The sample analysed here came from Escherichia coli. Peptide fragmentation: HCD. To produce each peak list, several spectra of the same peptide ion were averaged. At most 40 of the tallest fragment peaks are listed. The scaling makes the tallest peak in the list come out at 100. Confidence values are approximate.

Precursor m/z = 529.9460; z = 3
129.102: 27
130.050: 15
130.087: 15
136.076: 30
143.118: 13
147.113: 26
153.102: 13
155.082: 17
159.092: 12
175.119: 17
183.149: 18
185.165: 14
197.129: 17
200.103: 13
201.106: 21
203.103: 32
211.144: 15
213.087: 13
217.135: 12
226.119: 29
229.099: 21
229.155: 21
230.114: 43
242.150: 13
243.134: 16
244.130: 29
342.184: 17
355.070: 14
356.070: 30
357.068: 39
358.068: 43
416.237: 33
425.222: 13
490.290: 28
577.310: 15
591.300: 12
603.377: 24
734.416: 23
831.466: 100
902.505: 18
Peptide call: QAVNC(cam)LAPMITLEK
P(correct): 0.99
Modified residues: carbamidomethylation on C5
Calculated monoisotopic mass: 1586.8160 Da
Cleavages seen: 7 of 13
Organism: Escherichia coli
Stretches of unproven order: Q1-A2, V3-L6, T11-E13
Peak assignments: y1-H2O at 129.102, y1-NH3 at 130.087, y1 at 147.113, b2 at 200.103, internal PMI at 342.184, y7++ at 416.237, y4 at 490.290, y5 at 603.377, y6 at 734.416, y7 at 831.466, y8 at 902.505